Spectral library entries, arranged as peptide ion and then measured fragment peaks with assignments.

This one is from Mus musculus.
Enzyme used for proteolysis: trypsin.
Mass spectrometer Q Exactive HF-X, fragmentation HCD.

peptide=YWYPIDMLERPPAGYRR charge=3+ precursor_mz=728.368
159.076,49
159.091,84 "imm. W"
173.128,85
175.119,296 "y1"
183.149,53
187.071,97
187.087,50
191.081,350
201.123,79
209.091,41
226.118,67 "internal-PAG"
244.166,58
251.149,43
283.176,62
286.139,88
301.186,55
322.155,497 "a2"
350.150,596 "b2"
387.187,52
486.776,58 "y8++"
527.243,64
534.255,69
534.757,73
557.631,211 "y14+++"
585.284,53
605.290,55
611.988,109 "y15+++"
673.362,197 "y11++"
684.333,55 "b10++"
718.377,53
722.359,51 "parent-H2O+++"
730.874,190 "y12++"
748.888,52
757.889,150
787.413,108 "y13++"
788.406,47
805.925,92
814.920,43
816.449,61 "y7"
826.940,165 "y14-H2O++"
827.433,330 "y14-NH3++"
830.409,52
835.942,999 "y14++"
839.429,68
839.917,61
866.402,49
883.430,82
884.417,100
887.461,68
887.948,39
888.447,49
900.432,46
908.467,75 "y15-H2O++"
908.962,130 "y15-NH3++"
917.476,466 "y15++"
1010.500,41
1066.507,78
1067.507,165
1068.506,249
1168.557,49
1169.558,82
1454.722,42
1496.777,85
1498.748,44
ID confidence: confident

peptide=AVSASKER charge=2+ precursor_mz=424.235
70.066,76
72.082,265 "imm. V"
84.045,24 "imm. E-H2O"
84.082,176 "imm. K-NH3"
86.097,98
87.056,16
101.071,23
110.072,28
112.088,29 "imm. R-NH3"
115.087,21
129.103,236
130.087,31
131.082,80 "internal-SA-CO"
143.118,999 "a2"
147.113,47
157.134,62
158.093,15 "y1-NH3"
159.077,58 "internal-SA"
171.113,312 "b2"
173.129,29
175.119,197 "y1"
185.129,17
187.109,19 "internal-VS"
216.135,26 "internal-SK"
217.596,20
222.656,62
240.135,50 "b3-H2O"
244.166,24
258.145,57 "b3"
260.148,48 "y4++"
267.116,16
272.172,15
285.507,15
291.183,32
295.667,63 "y5++"
304.162,30 "y2"
311.171,16 "b4-H2O"
322.670,19
323.165,17
330.177,50 "y6-H2O++"
339.183,407 "y6++"
354.717,43
367.216,22
375.728,72
379.710,15 "y7-H2O++"
388.718,79 "y7++"
398.872,20
403.224,16
404.878,43
406.715,18
408.567,79
408.897,97
409.232,47
412.881,21
413.210,19
414.750,18
415.231,48 "parent-H2O++"
418.886,28
419.212,39
432.258,35 "y3"
519.290,107 "y4"
520.286,15
590.326,84 "y5"
677.359,301 "y6"
ID confidence: confident

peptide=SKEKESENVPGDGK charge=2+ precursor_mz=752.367
129.102,469 "y1-H2O"
147.113,52 "y1"
175.119,68
186.123,38 "y2-H2O"
204.135,281 "y2"
216.133,123 "b2"
216.674,185
226.120,41
240.134,103
270.109,56 "internal-PGD"
283.176,68
288.203,74
302.798,44
319.163,46 "y3"
327.168,62 "b3-H2O"
345.136,44
345.179,121 "b3"
376.184,75 "y4"
407.107,193
408.188,37
455.223,145 "y5-H2O"
473.235,999 "y5"
512.822,60
527.246,45
551.302,53
572.305,69 "y6"
580.286,41 "y11++"
584.302,64 "b5-H2O"
602.314,84 "b5"
644.807,75 "y12++"
672.302,94
673.294,78
674.308,52
686.341,43 "y7"
687.337,67
688.334,79
697.370,40
712.852,50
721.844,37
722.349,69
725.352,84
730.852,65
733.866,232
734.358,220
741.395,40
742.865,266
743.363,495 "parent-H2O++"
764.395,43
795.424,37
816.375,47
818.390,53 "b7"
889.429,61
902.426,158 "y9"
903.413,37
932.426,44 "b8"
938.477,38
982.504,173
1003.506,64 "a9"
1013.478,71 "b9-H2O"
1031.496,563 "b9"
1159.549,94 "y11"
1270.574,39 "y12-H2O"
1288.590,54 "y12"
1300.590,94 "b12"
ID confidence: confident